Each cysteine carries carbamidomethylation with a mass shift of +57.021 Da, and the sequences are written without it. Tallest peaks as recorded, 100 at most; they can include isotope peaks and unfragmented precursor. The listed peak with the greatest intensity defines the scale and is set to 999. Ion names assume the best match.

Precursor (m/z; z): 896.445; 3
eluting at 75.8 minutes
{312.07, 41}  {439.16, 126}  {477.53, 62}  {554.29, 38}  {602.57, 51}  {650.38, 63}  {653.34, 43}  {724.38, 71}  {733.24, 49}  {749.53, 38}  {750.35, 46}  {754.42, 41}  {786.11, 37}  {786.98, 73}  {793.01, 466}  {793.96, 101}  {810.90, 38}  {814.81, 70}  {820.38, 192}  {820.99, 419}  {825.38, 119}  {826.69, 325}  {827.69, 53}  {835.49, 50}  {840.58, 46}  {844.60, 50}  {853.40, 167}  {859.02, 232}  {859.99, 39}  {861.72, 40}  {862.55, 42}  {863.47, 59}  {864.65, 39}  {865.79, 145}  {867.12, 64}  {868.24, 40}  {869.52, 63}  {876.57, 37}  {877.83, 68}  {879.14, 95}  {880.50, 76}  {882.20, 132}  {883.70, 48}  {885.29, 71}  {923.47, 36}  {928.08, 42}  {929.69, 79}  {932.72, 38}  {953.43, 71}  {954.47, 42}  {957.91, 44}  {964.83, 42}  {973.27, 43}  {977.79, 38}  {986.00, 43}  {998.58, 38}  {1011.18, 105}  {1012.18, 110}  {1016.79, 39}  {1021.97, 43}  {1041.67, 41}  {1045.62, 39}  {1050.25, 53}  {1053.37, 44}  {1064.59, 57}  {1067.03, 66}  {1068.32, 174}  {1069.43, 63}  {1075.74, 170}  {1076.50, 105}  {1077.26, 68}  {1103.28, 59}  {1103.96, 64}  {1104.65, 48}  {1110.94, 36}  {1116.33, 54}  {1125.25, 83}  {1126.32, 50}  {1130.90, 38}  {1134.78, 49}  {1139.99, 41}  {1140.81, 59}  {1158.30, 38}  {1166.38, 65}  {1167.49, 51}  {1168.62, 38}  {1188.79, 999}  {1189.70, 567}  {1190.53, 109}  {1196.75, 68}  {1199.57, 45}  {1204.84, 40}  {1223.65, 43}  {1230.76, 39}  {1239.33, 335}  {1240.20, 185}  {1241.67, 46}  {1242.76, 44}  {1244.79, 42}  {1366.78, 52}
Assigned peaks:
312.07,b3
439.16,y3
554.29,y4
653.34,y5
793.01,y20(3+)
825.38,y7
826.69,y21(3+)
859.02,b15-H2O(2+) or y22(3+)
865.79,y15(2+)
953.43,y8
954.47,y8 13C
1011.18,y17(2+)
1068.32,y9
1069.43,y9 13C
1075.74,y18(2+)
1125.25,b20(2+)
1139.99,y19(2+)
1188.79,y20(2+)
1239.33,y21(2+)
1366.78,y12
Ranking:
  LPTPEEYQTYVAQVDKTAVDTYR	0.99
Modified residues: none; Calculated mass: 2686.3126 Da; Bonds covered: 13 of 22; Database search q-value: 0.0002; Residues the ladder does not order: L1-P2, Y7-Q8, T9-V11, A12-V14, T17-A18, T21-R23

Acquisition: enzyme=trypsin. Precursors were fragmented using CID; instrument: LTQ Orbitrap Elite. Low-resolution MS/MS; allow 0.5 m/z on fragment masses.